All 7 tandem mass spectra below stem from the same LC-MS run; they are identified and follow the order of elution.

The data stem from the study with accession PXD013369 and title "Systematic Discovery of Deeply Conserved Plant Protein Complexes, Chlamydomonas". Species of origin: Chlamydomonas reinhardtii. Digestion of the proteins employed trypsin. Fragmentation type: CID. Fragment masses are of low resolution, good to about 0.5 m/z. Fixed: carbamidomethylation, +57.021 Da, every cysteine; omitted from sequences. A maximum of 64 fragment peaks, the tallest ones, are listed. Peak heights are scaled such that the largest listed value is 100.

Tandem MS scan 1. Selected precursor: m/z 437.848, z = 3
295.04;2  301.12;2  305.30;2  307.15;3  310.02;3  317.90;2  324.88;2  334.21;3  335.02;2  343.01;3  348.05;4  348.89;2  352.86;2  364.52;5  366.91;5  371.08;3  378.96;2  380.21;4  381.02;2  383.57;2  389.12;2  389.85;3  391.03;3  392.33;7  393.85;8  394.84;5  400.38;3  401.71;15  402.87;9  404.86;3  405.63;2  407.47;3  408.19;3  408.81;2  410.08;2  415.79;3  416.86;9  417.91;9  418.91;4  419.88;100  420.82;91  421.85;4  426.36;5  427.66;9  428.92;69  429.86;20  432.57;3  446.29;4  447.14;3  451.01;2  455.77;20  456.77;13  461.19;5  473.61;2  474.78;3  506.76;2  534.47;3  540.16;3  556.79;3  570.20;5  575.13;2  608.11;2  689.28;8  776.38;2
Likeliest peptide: TAHFCSM(ox)CGPK (confidence 0.98)
Modifications: oxidation on M7; Monoisotopic mass: 1310.5206 Da
Interpreted peaks: y4 at 461.19; y3 at 301.12

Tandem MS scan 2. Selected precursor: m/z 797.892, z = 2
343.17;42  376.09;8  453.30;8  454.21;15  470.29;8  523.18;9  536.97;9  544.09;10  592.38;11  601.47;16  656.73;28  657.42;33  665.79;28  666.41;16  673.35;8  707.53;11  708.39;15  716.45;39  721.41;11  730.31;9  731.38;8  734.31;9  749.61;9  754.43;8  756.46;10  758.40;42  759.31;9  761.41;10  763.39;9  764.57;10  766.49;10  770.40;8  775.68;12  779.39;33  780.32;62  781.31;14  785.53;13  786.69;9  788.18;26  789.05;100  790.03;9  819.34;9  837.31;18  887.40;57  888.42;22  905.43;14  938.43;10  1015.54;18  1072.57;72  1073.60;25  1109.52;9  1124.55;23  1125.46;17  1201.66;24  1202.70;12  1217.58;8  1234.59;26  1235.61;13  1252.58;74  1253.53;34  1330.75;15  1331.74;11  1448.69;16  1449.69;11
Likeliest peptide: YTEEGKETWQPVK (confidence 0.99)
Modifications: none; Monoisotopic mass: 1593.7675 Da
Interpreted peaks: precursor-H2O²⁺ at 789.05; b10 at 1252.58; y9 at 1072.57; y7 at 887.40; y3 at 343.17; y6 at 758.40; y12²⁺ at 716.45; b10 13C at 1253.53; y5 at 657.42; y11²⁺ at 665.79; b10-H2O at 1234.59; y9 13C at 1073.60; y10 at 1201.66; b9 at 1124.55; y7 13C at 888.42; y8 at 1015.54; b7 at 837.31; b9 13C at 1125.46; b12 at 1448.69; y10²⁺ at 601.47; b6 at 708.39; y11 at 1330.75; y4-NH3 at 454.21; b10-H2O 13C at 1235.61; y10 13C at 1202.70; y11 13C at 1331.74; b12 13C at 1449.69; b8 at 938.43; y9²⁺ at 536.97; b4 at 523.18; y6 13C at 759.31; b7-H2O at 819.34; b3-H2O at 376.09; y4-H2O at 453.30

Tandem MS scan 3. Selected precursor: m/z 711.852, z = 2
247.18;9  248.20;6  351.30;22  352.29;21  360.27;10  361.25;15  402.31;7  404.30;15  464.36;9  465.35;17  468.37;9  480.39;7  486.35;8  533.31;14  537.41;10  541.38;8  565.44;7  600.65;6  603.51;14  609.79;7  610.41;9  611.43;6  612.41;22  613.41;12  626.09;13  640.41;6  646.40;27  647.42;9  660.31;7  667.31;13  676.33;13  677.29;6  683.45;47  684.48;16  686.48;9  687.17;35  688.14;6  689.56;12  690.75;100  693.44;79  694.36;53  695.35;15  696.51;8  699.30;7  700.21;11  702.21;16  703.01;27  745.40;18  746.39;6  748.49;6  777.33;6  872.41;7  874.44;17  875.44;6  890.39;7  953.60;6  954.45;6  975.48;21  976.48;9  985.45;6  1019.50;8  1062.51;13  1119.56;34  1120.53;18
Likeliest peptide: FGVGSTEVLECPK (confidence 0.99)
Modifications: only the fixed ones; Monoisotopic mass: 1421.6861 Da
Interpreted peaks: y10 at 1119.56; y5 at 646.40; precursor-H2O²⁺ at 703.01; y8 at 975.48; y6 at 745.40; y10 13C at 1120.53; y7 at 874.44; y3 at 404.30; b4 at 361.25; y4 at 533.31; y9 at 1062.51; y5 13C at 647.42; y8 13C at 976.48; b10 at 1019.50; y11²⁺ at 609.79; b7-H2O at 660.31; b9 at 890.39; b9-H2O at 872.41; b8 at 777.33; y6 13C at 746.39; y7 13C at 875.44

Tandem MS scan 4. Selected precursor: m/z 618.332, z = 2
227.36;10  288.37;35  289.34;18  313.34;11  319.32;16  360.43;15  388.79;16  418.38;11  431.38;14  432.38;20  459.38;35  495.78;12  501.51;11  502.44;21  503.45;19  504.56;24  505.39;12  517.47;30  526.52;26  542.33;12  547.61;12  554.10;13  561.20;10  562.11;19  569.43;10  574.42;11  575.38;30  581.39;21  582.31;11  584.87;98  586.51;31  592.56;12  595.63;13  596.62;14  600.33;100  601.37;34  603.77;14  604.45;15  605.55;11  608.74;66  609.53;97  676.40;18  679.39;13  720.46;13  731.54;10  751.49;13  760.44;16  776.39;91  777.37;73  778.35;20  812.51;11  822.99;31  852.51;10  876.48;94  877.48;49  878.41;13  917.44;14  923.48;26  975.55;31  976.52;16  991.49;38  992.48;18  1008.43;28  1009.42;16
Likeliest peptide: M(ox)IDESLLVATK (confidence 0.90)
Modifications: oxidation on M1; Monoisotopic mass: 1234.6479 Da
Interpreted peaks: precursor-H2O²⁺ at 609.53; y9 at 975.55; y3 at 319.32; y9 13C at 976.52; b8 at 917.44; y4 at 418.38; y7 at 731.54

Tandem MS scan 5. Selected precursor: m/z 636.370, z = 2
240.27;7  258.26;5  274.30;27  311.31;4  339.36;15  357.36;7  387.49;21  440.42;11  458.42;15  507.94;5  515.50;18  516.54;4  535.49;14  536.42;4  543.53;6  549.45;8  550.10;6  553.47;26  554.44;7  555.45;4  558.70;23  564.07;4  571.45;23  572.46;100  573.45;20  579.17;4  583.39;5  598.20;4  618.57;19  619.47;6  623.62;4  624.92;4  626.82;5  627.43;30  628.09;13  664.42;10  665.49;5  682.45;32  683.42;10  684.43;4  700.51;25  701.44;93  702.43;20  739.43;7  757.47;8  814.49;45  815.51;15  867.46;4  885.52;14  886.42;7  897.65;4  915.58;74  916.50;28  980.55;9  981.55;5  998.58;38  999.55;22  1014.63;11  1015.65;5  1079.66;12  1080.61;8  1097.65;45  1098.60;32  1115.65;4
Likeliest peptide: GVTVTLEGQLVR (confidence 0.99)
Modifications: none; Monoisotopic mass: 1270.7245 Da
Interpreted peaks: y5 at 572.46; y6 at 701.44; y8 at 915.58; y7 at 814.49; b11 at 1097.65; b10 at 998.58; b11 13C at 1098.60; b7-H2O at 682.45; precursor-H2O²⁺ at 627.43; y8 13C at 916.50; y2 at 274.30; b6-H2O at 553.47; b7 at 700.51; y10²⁺ at 558.70; b6 at 571.45; b10 13C at 999.55; y3 at 387.49; y5 13C at 573.45; y6 13C at 702.43; y4 at 515.50; b4-H2O at 339.36; b5 at 458.42; y7 13C at 815.51; b9 at 885.52; b11-H2O at 1079.66; b5-H2O at 440.42; y9 at 1014.63; b7-H2O 13C at 683.42; b10-H2O at 980.55; b8 at 757.47; b11-H2O 13C at 1080.61; b4 at 357.36; b9 13C at 886.42; b3-H2O at 240.27; b8-H2O at 739.43; a6 at 543.53; b3 at 258.26; y9 13C at 1015.65; y9²⁺ at 507.94; b9-H2O at 867.46; y10 at 1115.65; y8-H2O at 897.65; y4 13C at 516.54

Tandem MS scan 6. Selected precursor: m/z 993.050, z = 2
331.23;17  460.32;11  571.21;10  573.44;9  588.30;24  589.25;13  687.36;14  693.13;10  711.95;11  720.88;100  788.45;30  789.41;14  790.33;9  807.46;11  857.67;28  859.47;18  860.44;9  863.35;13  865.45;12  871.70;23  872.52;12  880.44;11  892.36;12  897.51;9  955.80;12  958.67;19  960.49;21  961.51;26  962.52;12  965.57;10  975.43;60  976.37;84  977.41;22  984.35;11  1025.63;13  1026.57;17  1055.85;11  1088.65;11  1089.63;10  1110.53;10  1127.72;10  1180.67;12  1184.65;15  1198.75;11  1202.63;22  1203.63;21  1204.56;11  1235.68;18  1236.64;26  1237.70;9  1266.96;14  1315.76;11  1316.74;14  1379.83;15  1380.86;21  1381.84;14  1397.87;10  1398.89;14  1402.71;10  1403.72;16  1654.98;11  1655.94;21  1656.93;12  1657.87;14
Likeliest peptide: IITTQLLNQTATVQEPSK (confidence 0.99)
Modifications: none; Monoisotopic mass: 1984.0841 Da
Interpreted peaks: y7 at 788.45; y5 at 588.30; y11 at 1202.63; b13-NH3 at 1380.86; y9 at 960.49; y8 at 859.47; y3 at 331.23; b13-H2O at 1379.83; y11-H2O at 1184.65; y7 13C at 789.41; y15 at 1657.87; y6 at 687.36; b13-NH3 13C at 1381.84; b9 at 1025.63; b11-NH3 at 1180.67; precursor-H2O²⁺ at 984.35; b8-NH3 or y16²⁺ at 880.44; y12 at 1315.76; b15 at 1654.98; y4 at 460.32; y10 at 1088.65; b13 at 1397.87; y8 13C at 860.44; b8 at 897.51

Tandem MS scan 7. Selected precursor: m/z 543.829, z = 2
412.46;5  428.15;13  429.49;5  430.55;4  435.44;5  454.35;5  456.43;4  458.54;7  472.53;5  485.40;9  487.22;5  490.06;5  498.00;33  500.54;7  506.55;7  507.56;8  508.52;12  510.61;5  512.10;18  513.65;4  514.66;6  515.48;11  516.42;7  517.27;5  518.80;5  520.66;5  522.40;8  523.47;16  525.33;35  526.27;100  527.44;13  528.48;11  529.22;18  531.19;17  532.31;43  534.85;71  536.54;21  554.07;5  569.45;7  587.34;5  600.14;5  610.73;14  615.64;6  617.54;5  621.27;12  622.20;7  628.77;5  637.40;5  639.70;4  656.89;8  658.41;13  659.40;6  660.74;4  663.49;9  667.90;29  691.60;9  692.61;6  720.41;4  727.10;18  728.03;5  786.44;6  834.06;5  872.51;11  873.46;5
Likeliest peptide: ITTLAELVAR (confidence 0.90)
Modifications: none; Monoisotopic mass: 1085.6445 Da
Interpreted peaks: precursor-H2O²⁺ at 534.85; y6 at 658.41; y8 at 872.51; y6 13C at 659.40; y5 at 587.34; y8 13C at 873.46